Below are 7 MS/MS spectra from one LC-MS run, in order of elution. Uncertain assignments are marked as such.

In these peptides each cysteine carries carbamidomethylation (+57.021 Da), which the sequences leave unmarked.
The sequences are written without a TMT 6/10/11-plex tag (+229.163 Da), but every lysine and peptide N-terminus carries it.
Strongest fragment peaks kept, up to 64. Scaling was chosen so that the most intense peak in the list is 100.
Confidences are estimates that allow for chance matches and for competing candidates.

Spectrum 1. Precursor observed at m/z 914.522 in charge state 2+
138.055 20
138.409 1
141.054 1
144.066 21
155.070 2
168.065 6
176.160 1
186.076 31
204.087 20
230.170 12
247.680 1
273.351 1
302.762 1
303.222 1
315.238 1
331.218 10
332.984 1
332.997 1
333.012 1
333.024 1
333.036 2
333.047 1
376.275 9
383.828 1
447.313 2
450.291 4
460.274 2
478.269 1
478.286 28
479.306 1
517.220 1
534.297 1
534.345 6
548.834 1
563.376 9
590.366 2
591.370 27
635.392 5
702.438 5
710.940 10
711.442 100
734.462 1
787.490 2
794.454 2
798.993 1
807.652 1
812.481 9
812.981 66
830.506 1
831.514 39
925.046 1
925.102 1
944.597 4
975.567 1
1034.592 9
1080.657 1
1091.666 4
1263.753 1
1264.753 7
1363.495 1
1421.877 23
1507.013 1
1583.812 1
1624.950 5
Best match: TFIPVTSAK and O-linked sugar of composition HexNAc2 (+406.159 Da), position not fixed by the fragments (prob. 90%)
Observed mass: 1827.029 Da
Peak identities:
138.055 20 HexNAc fragment
138.409 1 unassigned
141.054 1 unassigned
144.066 21 HexNAc fragment
155.070 2 unassigned
168.065 6 HexNAc-2H2O
176.160 1 unassigned
186.076 31 HexNAc-H2O
204.087 20 HexNAc
230.170 12 tag ion
247.680 1 unassigned
273.351 1 unassigned
302.762 1 unassigned
303.222 1 a1
315.238 1 unassigned
331.218 10 b1
332.984 1 unassigned
332.997 1 unassigned
333.012 1 unassigned
333.024 1 unassigned
333.036 2 unassigned
333.047 1 unassigned
376.275 9 y1
383.828 1 unassigned
447.313 2 y2
450.291 4 a2
460.274 2 b2-H2O
478.269 1 unassigned
478.286 28 b2
479.306 1 unassigned
517.220 1 unassigned
534.297 1 unassigned
534.345 6 y3
548.834 1 unassigned
563.376 9 a3
590.366 2 unassigned
591.370 27 b3
635.392 5 y4
702.438 5 unassigned
710.940 10 unassigned
711.442 100 Y0²⁺
734.462 1 y5
787.490 2 b5
794.454 2 unassigned
798.993 1 unassigned
807.652 1 unassigned
812.481 9 unassigned
812.981 66 Y1²⁺
830.506 1 unassigned
831.514 39 y6
925.046 1 unassigned
925.102 1 unassigned
944.597 4 y7
975.567 1 b7
1034.592 9 unassigned
1080.657 1 unassigned
1091.666 4 y8
1263.753 1 unassigned
1264.753 7 unassigned
1363.495 1 unassigned
1421.877 23 Y0
1507.013 1 unassigned
1583.812 1 unassigned
1624.950 5 Y1

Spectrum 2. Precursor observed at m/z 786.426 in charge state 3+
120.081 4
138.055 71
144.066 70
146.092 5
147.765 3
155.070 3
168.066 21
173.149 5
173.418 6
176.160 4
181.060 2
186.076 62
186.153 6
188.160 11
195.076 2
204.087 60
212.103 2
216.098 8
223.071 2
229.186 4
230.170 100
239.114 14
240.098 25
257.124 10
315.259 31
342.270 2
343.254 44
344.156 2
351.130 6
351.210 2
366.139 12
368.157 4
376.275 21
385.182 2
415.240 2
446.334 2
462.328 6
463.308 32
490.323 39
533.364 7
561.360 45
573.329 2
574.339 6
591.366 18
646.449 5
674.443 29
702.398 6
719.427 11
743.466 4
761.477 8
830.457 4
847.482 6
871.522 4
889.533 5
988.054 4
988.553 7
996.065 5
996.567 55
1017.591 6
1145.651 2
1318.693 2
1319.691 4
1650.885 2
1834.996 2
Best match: IFAISQQQQQQSK and O-linked sugar of composition HexNAc1Hex1 (+365.132 Da), position not fixed by the fragments (prob. 90%)
Observed mass: 2356.256 Da
Peak identities:
120.081 4 immonium F
138.055 71 HexNAc fragment
144.066 70 HexNAc fragment
146.092 5 unassigned
147.765 3 unassigned
155.070 3 unassigned
168.066 21 HexNAc-2H2O
173.149 5 unassigned
173.418 6 unassigned
176.160 4 unassigned
181.060 2 unassigned
186.076 62 HexNAc-H2O
186.153 6 unassigned
188.160 11 unassigned
195.076 2 unassigned
204.087 60 HexNAc
212.103 2 unassigned
216.098 8 internal SQ
223.071 2 unassigned
229.186 4 unassigned
230.170 100 tag ion
239.114 14 unassigned
240.098 25 unassigned
257.124 10 internal QQ
315.259 31 a1
342.270 2 unassigned
343.254 44 b1
344.156 2 internal SQQ
351.130 6 unassigned
351.210 2 y4-H2O²⁺
366.139 12 HexHexNAc
368.157 4 unassigned
376.275 21 y1
385.182 2 internal QQQ
415.240 2 y5-H2O²⁺
446.334 2 unassigned
462.328 6 a2
463.308 32 y2
490.323 39 b2
533.364 7 a3
561.360 45 b3
573.329 2 unassigned
574.339 6 y3-NH3
591.366 18 y3
646.449 5 a4
674.443 29 b4
702.398 6 y4-NH3
719.427 11 y4
743.466 4 b5-H2O
761.477 8 b5
830.457 4 y5-NH3
847.482 6 y5
871.522 4 b6-H2O
889.533 5 b6
988.054 4 unassigned
988.553 7 unassigned
996.065 5 unassigned
996.567 55 Y0²⁺
1017.591 6 b7
1145.651 2 b8
1318.693 2 y9
1319.691 4 unassigned
1650.885 2 unassigned
1834.996 2 unassigned

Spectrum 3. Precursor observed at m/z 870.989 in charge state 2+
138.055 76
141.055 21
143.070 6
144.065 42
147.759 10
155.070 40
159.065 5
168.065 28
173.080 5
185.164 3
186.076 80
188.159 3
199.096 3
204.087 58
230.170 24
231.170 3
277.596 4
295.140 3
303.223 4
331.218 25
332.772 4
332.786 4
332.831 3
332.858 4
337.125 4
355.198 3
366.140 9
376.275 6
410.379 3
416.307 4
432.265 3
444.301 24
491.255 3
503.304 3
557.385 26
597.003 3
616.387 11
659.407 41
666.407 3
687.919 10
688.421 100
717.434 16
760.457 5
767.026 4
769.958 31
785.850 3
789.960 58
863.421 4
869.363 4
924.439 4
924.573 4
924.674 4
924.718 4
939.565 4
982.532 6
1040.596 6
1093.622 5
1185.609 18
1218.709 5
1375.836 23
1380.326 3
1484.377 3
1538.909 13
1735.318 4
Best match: TTALTPWK, carrying O-linked sugar of composition HexNAc1Hex1 (+365.132 Da) at an undetermined site (prob. 90%)
Observed mass: 1739.963 Da
Peak identities:
138.055 76 HexNAc fragment
141.055 21 unassigned
143.070 6 unassigned
144.065 42 HexNAc fragment
147.759 10 unassigned
155.070 40 unassigned
159.065 5 unassigned
168.065 28 HexNAc-2H2O
173.080 5 unassigned
185.164 3 unassigned
186.076 80 HexNAc-H2O
188.159 3 unassigned
199.096 3 unassigned
204.087 58 HexNAc
230.170 24 tag ion
231.170 3 unassigned
277.596 4 unassigned
295.140 3 unassigned
303.223 4 a1
331.218 25 b1
332.772 4 unassigned
332.786 4 unassigned
332.831 3 unassigned
332.858 4 unassigned
337.125 4 unassigned
355.198 3 unassigned
366.140 9 HexHexNAc
376.275 6 y1
410.379 3 unassigned
416.307 4 unassigned
432.265 3 b2
444.301 24 unassigned
491.255 3 unassigned
503.304 3 b3
557.385 26 unassigned
597.003 3 unassigned
616.387 11 b4
659.407 41 y3
666.407 3 unassigned
687.919 10 unassigned
688.421 100 Y0²⁺
717.434 16 b5
760.457 5 y4
767.026 4 unassigned
769.958 31 unassigned
785.850 3 unassigned
789.960 58 Y1²⁺
863.421 4 unassigned
869.363 4 unassigned
924.439 4 unassigned
924.573 4 unassigned
924.674 4 unassigned
924.718 4 unassigned
939.565 4 unassigned
982.532 6 unassigned
1040.596 6 unassigned
1093.622 5 unassigned
1185.609 18 unassigned
1218.709 5 unassigned
1375.836 23 Y0
1380.326 3 unassigned
1484.377 3 unassigned
1538.909 13 unassigned
1735.318 4 unassigned

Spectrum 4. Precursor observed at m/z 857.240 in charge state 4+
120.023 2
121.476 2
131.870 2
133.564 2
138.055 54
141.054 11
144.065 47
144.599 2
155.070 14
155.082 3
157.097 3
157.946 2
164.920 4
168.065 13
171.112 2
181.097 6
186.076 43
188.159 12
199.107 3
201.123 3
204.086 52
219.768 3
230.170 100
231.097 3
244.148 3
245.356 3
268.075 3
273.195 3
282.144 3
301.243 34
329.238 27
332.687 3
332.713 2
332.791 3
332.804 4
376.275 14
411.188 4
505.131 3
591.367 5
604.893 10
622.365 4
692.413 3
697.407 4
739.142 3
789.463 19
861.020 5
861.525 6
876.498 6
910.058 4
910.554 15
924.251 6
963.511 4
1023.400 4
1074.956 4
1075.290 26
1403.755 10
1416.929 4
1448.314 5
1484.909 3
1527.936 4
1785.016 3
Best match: no confident match
Observed mass: 3424.931 Da

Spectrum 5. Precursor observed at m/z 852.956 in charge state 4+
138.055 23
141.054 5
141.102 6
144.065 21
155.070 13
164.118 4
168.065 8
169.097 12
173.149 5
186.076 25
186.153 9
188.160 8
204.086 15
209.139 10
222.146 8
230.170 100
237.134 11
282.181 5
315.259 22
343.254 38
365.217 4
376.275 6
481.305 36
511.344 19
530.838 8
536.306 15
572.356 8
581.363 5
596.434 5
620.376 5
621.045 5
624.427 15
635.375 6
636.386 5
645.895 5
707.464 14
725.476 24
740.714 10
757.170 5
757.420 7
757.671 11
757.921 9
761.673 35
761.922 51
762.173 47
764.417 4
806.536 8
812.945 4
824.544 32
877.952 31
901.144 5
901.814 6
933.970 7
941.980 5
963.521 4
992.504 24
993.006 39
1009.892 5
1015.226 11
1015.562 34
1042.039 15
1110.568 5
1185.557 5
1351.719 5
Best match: LPALTVHVTQPKDGGFCEVCK, carrying O-linked sugar of composition HexNAc1Hex1 (+365.132 Da) at an undetermined site (prob. 90%)
Observed mass: 3407.795 Da
Peak identities:
138.055 23 HexNAc fragment
141.054 5 unassigned
141.102 6 internal PA-CO
144.065 21 HexNAc fragment
155.070 13 unassigned
164.118 4 unassigned
168.065 8 HexNAc-2H2O
169.097 12 internal PA
173.149 5 unassigned
186.076 25 HexNAc-H2O
186.153 9 unassigned
188.160 8 unassigned
204.086 15 HexNAc
209.139 10 internal VH-CO
222.146 8 unassigned
230.170 100 tag ion
237.134 11 internal VH
282.181 5 internal PAL
315.259 22 a1
343.254 38 b1
365.217 4 unassigned
376.275 6 y1
481.305 36 b7²⁺
511.344 19 b3
530.838 8 b8²⁺
536.306 15 y2
572.356 8 b9-H2O²⁺
581.363 5 b9²⁺
596.434 5 a4
620.376 5 b13³⁺
621.045 5 unassigned
624.427 15 b4
635.375 6 y3
636.386 5 b10-H2O²⁺
645.895 5 unassigned
707.464 14 b5-H2O
725.476 24 b5
740.714 10 y15³⁺
757.170 5 unassigned
757.420 7 unassigned
757.671 11 unassigned
757.921 9 unassigned
761.673 35 Y0⁴⁺
761.922 51 Y0⁴⁺ 13C
762.173 47 Y0⁴⁺ 13C2
764.417 4 y4
806.536 8 b6-H2O
812.945 4 unassigned
824.544 32 b6
877.952 31 y11²⁺
901.144 5 y20³⁺
901.814 6 unassigned
933.970 7 unassigned
941.980 5 y12²⁺
963.521 4 unassigned
992.504 24 y13²⁺
993.006 39 y13²⁺ 13C
1009.892 5 unassigned
1015.226 11 Y0³⁺
1015.562 34 Y0³⁺ 13C
1042.039 15 y14²⁺
1110.568 5 y15²⁺
1185.557 5 y8
1351.719 5 unassigned

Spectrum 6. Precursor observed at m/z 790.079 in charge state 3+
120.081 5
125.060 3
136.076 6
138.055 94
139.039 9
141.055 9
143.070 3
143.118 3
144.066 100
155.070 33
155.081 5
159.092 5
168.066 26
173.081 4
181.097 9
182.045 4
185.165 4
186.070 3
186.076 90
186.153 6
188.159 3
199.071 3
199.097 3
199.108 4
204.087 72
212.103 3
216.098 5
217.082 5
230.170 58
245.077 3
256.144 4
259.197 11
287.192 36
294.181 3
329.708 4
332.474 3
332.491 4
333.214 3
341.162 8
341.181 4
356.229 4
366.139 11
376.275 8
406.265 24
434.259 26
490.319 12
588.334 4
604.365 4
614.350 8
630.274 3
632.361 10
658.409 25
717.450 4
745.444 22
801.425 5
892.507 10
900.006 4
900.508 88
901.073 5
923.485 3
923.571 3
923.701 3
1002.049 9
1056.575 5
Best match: GFPTIYFSPANK, carrying O-linked sugar of composition HexNAc2Hex1 (+568.212 Da) at an undetermined site (prob. 90%)
Observed mass: 2367.215 Da
Peak identities:
120.081 5 immonium F
125.060 3 unassigned
136.076 6 immonium Y
138.055 94 HexNAc fragment
139.039 9 unassigned
141.055 9 unassigned
143.070 3 unassigned
143.118 3 unassigned
144.066 100 HexNAc fragment
155.070 33 unassigned
155.081 5 unassigned
159.092 5 unassigned
168.066 26 HexNAc-2H2O
173.081 4 unassigned
181.097 9 internal PT-H2O
182.045 4 unassigned
185.165 4 unassigned
186.070 3 unassigned
186.076 90 HexNAc-H2O
186.153 6 unassigned
188.159 3 unassigned
199.071 3 unassigned
199.097 3 unassigned
199.108 4 internal PT
204.087 72 HexNAc
212.103 3 unassigned
216.098 5 unassigned
217.082 5 unassigned
230.170 58 tag ion
245.077 3 unassigned
256.144 4 unassigned
259.197 11 a1
287.192 36 b1
294.181 3 unassigned
329.708 4 y4²⁺
332.474 3 unassigned
332.491 4 unassigned
333.214 3 unassigned
341.162 8 unassigned
341.181 4 unassigned
356.229 4 unassigned
366.139 11 HexHexNAc
376.275 8 y1
406.265 24 a2
434.259 26 b2
490.319 12 y2
588.334 4 unassigned
604.365 4 a4
614.350 8 b4-H2O
630.274 3 unassigned
632.361 10 b4
658.409 25 y4
717.450 4 a5
745.444 22 b5
801.425 5 unassigned
892.507 10 y6
900.006 4 unassigned
900.508 88 Y0²⁺
901.073 5 unassigned
923.485 3 unassigned
923.571 3 unassigned
923.701 3 unassigned
1002.049 9 Y1²⁺
1056.575 5 unassigned

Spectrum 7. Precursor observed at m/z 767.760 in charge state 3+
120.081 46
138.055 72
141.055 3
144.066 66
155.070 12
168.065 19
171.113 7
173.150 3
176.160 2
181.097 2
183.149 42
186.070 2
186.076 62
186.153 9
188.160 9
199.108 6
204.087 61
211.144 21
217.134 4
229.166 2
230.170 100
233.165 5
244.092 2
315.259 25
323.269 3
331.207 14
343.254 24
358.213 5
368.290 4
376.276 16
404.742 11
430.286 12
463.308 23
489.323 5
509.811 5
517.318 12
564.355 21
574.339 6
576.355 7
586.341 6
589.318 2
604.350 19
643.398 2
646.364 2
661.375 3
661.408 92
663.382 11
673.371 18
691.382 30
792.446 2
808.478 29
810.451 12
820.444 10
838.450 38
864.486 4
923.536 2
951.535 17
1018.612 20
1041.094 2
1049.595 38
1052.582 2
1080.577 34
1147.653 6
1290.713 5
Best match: ISSSSFIEPIFPTSK with O-linked sugar of composition HexNAc1 (+203.079 Da); the site is not settled (prob. 90%)
Observed mass: 2300.258 Da
Peak identities:
120.081 46 immonium F
138.055 72 HexNAc fragment
141.055 3 unassigned
144.066 66 HexNAc fragment
155.070 12 unassigned
168.065 19 HexNAc-2H2O
171.113 7 internal PT-CO
173.150 3 unassigned
176.160 2 unassigned
181.097 2 internal PT-H2O
183.149 42 internal PI-CO
186.070 2 unassigned
186.076 62 HexNAc-H2O
186.153 9 unassigned
188.160 9 unassigned
199.108 6 internal PT
204.087 61 HexNAc
211.144 21 internal PI
217.134 4 unassigned
229.166 2 unassigned
230.170 100 tag ion
233.165 5 unassigned
244.092 2 unassigned
315.259 25 a1
323.269 3 unassigned
331.207 14 y4²⁺
343.254 24 b1
358.213 5 internal PIF
368.290 4 unassigned
376.276 16 y1
404.742 11 y5²⁺
430.286 12 b2
463.308 23 y2
489.323 5 a3
509.811 5 y7²⁺
517.318 12 b3
564.355 21 y3
574.339 6 unassigned
576.355 7 a4
586.341 6 b4-H2O
589.318 2 unassigned
604.350 19 b4
643.398 2 y4-H2O
646.364 2 unassigned
661.375 3 unassigned
661.408 92 y4
663.382 11 a5
673.371 18 b5-H2O
691.382 30 b5
792.446 2 unassigned
808.478 29 y5
810.451 12 a6
820.444 10 b6-H2O
838.450 38 b6
864.486 4 unassigned
923.536 2 a7
951.535 17 b7
1018.612 20 y7
1041.094 2 unassigned
1049.595 38 Y0²⁺
1052.582 2 a8
1080.577 34 b8
1147.653 6 y8
1290.713 5 b10

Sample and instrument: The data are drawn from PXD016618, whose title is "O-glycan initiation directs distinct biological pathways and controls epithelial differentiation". The sample was obtained from Homo sapiens. Recorded for this sample: run type: fraction series; strain: HaCaT; material: keratinocyte cell line; extract: Jacalin lectin enriched desialylated O-glycopeptides; method: TMT10plex, Orbitrap Fusion, HCD/ETD; mixed conditions: wild type, GALNT1 knockout, GALNT2 knockout, GALNT3 knockout (three clones each); fraction: high pH fraction 7. The enzyme used for digestion was trypsin.